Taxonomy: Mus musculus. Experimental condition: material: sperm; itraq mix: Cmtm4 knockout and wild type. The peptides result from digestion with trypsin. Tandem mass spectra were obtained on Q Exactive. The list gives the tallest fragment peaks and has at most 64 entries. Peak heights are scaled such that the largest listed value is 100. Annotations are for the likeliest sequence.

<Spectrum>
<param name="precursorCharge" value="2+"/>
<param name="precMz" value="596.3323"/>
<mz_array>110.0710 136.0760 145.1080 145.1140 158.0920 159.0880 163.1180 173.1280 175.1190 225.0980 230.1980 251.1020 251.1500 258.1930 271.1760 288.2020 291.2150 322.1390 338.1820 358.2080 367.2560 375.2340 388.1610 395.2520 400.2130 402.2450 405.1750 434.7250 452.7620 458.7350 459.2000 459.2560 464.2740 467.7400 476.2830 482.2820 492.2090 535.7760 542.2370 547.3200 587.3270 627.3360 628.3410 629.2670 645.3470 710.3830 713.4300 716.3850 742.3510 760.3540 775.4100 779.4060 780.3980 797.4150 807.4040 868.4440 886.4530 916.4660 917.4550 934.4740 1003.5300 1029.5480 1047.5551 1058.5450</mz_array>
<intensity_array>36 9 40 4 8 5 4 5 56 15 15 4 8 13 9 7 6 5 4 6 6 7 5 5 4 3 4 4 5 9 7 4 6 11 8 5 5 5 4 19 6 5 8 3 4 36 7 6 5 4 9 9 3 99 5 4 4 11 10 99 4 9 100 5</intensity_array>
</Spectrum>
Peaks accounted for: 175.1190 y1, 288.2020 y2, 375.2340 y3, 476.2830 y4, 547.3200 y5, 710.3830 y6, 797.4150 y7, 934.4740 y8, 467.7400 y8 2+, 258.1930 b1, 395.2520 b2, 482.2820 b3, 645.3470 b4, 716.3850 b5, 158.0920 y1-NH3, 271.1760 y2-NH3, 358.2080 y3-NH3, 459.2560 y4-NH3, 779.4060 y7-H2O, 916.4660 y8-H2O, 917.4550 y8-NH3, 458.7350 y8-H2O 2+, 464.2740 b3-H2O, 627.3360 b4-H2O, 400.2130 b6-H2O 2+, 886.4530 b7-H2O, 230.1980 a1, 367.2560 a2, 587.3270 parent-H2O 2+, 225.0980 internal-HS, 251.1020 internal-SY, 322.1390 internal-SYA, 388.1610 internal-HSY, 459.2000 internal-HSYA, 110.0710 imm H, 136.0760 imm Y, 145.1080 intact tag
Shortlist:
#1 (itraq4)-LHSYATSIR: almost certain, 99%
Chemical formula: C50[13C]3H86N15[15N]O15
Share of listed intensity explained: 72%
Backbone bonds with an ion: 8 of 8
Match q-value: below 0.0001
Protein: Isocitrate dehydrogenase [NAD] subunit gamma 1, mitochondrial (Idh3g, P70404)
Species: Mus musculus
Measured neutral mass: 1190.650 Da
Order taken from the database: none